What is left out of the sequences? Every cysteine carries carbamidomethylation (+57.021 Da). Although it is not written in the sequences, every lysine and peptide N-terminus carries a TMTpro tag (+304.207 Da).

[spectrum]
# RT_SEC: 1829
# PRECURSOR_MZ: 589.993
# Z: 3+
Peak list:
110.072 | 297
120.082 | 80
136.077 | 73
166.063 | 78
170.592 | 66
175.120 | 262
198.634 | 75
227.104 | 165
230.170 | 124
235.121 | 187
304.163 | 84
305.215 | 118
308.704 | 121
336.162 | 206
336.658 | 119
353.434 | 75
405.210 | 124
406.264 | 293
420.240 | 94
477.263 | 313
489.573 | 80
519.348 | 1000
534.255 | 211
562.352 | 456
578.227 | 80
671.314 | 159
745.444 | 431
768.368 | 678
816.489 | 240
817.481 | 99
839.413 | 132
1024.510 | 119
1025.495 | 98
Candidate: TLPEALAPHETER - almost certain, 99%
PTMs: only the fixed ones
Calculated mass: 1766.9488 Da
Matched intensity: 68%
Bonds covered: 11 of 12
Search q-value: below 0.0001
Protein's organism: Mus musculus
Neutral mass: 1766.957 Da
Order taken from the database: P3-E4
Assigned peaks: 110.072 [imm. H] | 175.120 [y1] | 227.104 [int(PE)] | 235.121 [int(PH)] | 304.163 [y2] | 305.215 [tag ion] | 336.162 [y5^2+] | 405.210 [y3] | 406.264 [b1] | 519.348 [b2] | 534.255 [y4] | 671.314 [y5] | 745.444 [b4] | 768.368 [y6] | 816.489 [b5] | 839.413 [y7]

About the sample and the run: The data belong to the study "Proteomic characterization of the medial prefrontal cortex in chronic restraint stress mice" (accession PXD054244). In terms of species, the sample is from Mus musculus. Sample conditions: material: medial prefrontal cortex. The protease used was trypsin. The experiment used Orbitrap Fusion Lumos as its mass spectrometer.